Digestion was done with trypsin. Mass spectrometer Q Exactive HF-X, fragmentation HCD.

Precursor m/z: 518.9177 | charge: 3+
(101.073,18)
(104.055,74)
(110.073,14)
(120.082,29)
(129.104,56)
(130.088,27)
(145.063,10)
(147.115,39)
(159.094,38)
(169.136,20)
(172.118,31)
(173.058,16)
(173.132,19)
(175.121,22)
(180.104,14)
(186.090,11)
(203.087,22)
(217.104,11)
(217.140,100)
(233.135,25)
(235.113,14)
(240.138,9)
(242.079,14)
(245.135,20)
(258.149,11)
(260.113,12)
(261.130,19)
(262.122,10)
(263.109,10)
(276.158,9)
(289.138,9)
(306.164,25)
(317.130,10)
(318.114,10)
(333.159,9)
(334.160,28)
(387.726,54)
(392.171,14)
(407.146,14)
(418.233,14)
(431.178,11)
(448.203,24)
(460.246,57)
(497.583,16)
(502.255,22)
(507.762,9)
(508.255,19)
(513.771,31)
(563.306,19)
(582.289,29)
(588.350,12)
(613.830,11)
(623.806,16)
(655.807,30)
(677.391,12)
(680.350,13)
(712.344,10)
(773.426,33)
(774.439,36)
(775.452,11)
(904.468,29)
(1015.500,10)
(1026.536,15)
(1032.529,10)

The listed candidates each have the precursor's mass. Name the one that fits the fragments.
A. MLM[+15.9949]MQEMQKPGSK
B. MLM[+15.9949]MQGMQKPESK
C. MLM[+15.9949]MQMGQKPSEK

Option C: MLM[+15.9949]MQMGQKPSEK. Matched b and y ions by option: 8 for A, 9 for B and 11 for C.

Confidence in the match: 95%
Labelled peaks: Imm-Q = 101.073, Imm-M = 104.055, y1-H2O = 129.104, y1-NH3 = 130.088, y1 = 147.115, a2 = 217.140, b2 = 245.135, y2-H2O = 258.149, y2 = 276.158, int. QMG = 317.130, b3 = 392.171, int. M[+15.9949]MQ = 407.146, y4 = 460.246, precursor-CH4SO(3+) = 497.583, y9-H2O(2+) = 507.762, y9-NH3(2+) = 508.255, y10(2+) = 582.289, y11-CH4SO(2+) = 623.806, y11(2+) = 655.807, y12-CH4SO(2+) = 680.350, y12(2+) = 712.344, y7 = 773.426, y8 = 904.468, y9-NH3 = 1015.500, y9 = 1032.529